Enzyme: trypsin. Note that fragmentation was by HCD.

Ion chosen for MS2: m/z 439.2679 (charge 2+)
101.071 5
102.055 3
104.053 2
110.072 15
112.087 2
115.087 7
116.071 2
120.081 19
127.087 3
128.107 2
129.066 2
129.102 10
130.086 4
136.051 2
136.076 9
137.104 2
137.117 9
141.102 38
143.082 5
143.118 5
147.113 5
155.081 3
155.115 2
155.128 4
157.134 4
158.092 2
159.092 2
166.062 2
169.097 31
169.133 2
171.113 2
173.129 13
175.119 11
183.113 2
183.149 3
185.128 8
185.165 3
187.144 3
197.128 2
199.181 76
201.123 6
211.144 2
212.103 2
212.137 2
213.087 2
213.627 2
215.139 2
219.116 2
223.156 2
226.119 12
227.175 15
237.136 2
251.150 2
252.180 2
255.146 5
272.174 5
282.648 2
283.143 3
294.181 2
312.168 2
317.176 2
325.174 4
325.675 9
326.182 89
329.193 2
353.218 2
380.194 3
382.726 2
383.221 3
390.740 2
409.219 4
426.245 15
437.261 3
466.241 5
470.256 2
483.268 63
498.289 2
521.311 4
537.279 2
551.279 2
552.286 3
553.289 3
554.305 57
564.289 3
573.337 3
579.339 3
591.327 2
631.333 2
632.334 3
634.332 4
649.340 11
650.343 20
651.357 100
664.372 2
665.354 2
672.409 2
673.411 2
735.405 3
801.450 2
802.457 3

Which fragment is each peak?
651.357 = y7 | 326.182 = y7++ | 199.181 = a2 | 483.268 = y5 | 554.305 = y6 | 141.102 = PA-CO internal | 169.097 = PA internal | 227.175 = b2 | 426.245 = y4 | 226.119 = PAG internal | 175.119 = y1 | 466.241 = y5-NH3 | 101.071 = AG-CO internal | 255.146 = y2-NH3 | 272.174 = y2 | 409.219 = y4-NH3 | 634.332 = y7-NH3 | 127.087 = GP-CO internal | 155.081 = GP internal | 183.149 = LP-CO internal | 380.194 = PAGPG internal | 213.627 = y4++ | 329.193 = y3 | 212.103 = GPG internal | 158.092 = y1-NH3 | 312.168 = y3-NH3 | 129.066 = AG internal | 112.087 = immonium R-NH3 | 382.726 = y8++ | 211.144 = LP internal | 537.279 = y6-NH3

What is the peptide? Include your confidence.
LLPAGPGPR
Reliability: 0.99
Also possible: none

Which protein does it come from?
DENN domain-containing protein 2D (DENND2D, Q9H6A0), residues 141 to 149.

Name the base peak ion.
The peak at m/z 651.357 comes from y7, that is, the last 7 residues (PAGPGPR), charge 1+.